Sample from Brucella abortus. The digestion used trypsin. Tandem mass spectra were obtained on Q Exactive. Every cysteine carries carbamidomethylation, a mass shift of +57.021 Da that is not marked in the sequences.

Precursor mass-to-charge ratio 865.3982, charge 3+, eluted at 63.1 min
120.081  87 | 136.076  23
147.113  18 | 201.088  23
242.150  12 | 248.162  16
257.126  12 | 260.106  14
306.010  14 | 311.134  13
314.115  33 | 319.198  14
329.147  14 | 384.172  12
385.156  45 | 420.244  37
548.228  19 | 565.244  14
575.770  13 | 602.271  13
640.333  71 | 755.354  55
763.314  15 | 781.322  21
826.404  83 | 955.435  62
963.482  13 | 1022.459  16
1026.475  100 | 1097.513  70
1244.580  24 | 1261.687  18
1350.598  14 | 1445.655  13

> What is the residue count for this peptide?
The peptide is 24 residues long.

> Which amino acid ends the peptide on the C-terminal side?
K (lysine).

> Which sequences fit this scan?
QMAAYSELQQAEFAAEADGYTATK
Assignment confidence: near certain, 99%

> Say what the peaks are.
120.081 = imm F, 136.076 = imm Y, 147.113 = y1, 201.088 = internal-AE, 242.150 = internal-LQ, 248.162 = y2, 257.126 = internal-QQ, 260.106 = b2, 311.134 = internal-QAE-18, 314.115 = b3-17, 319.198 = y3, 329.147 = internal-QAE, 384.172 = b4-18, 385.156 = b4-17, 420.244 = y4, 565.244 = b5, 640.333 = y6, 755.354 = y7, 763.314 = b7-18, 781.322 = b7, 826.404 = y8, 955.435 = y9, 1022.459 = b9, 1026.475 = y10, 1097.513 = y11, 1244.580 = y12, 1350.598 = b12

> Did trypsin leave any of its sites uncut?
Zero missed sites.